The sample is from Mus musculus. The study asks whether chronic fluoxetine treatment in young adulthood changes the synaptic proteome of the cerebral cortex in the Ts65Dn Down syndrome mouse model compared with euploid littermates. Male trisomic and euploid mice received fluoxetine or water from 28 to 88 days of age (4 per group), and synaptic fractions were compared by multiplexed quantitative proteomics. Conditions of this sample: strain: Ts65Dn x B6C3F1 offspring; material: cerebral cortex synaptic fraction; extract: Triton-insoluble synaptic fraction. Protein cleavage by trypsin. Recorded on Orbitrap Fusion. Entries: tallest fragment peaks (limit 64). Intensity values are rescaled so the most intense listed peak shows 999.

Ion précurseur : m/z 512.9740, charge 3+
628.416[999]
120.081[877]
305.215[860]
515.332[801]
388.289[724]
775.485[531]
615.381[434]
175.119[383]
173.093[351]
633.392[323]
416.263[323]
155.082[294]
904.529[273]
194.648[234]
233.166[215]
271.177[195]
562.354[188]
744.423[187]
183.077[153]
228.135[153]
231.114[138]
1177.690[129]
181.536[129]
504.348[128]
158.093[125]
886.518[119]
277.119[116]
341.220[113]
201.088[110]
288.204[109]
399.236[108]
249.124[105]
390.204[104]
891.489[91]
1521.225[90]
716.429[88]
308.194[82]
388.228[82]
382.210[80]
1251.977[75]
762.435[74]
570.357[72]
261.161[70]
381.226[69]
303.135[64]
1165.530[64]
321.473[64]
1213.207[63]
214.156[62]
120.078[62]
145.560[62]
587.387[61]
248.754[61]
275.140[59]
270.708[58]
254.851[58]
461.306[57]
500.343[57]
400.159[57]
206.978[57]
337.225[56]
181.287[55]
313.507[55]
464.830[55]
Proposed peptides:
1. EAK[+304.2071]EFLVQLR [99%]
Precursor error: +0.4 ppm; Share of listed intensity explained: 72%; Cleavages seen: 8 of 9; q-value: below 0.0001; Protein's organism: Mus musculus
Peak identities: {"y1": 175.119, "y2": 288.204, "y3": 416.263, "y4": 515.332, "y5": 628.416, "y6": 775.485, "y7": 904.529, "b2": 201.088, "b3": 633.392, "b4": 762.435, "y1-NH3": 158.093, "y2-NH3": 271.177, "y3-NH3": 399.236, "y7-H2O": 886.518, "b2-H2O": 183.077, "b3-H2O": 615.381, "b3-H2O^2": 308.194, "b4-H2O": 744.423, "b5-H2O": 891.489, "a2": 173.093, "VQ internal": 228.135, "FL-CO internal": 233.166, "EF-CO internal": 249.124, "FL internal": 261.161, "EF internal": 277.119, "LVQ internal": 341.220, "EFL internal": 390.204, "AK[+304.2071] internal": 504.348, "K[+304.2071]E internal": 562.354, "Imm-F": 120.081, "cleaved tag": 305.215}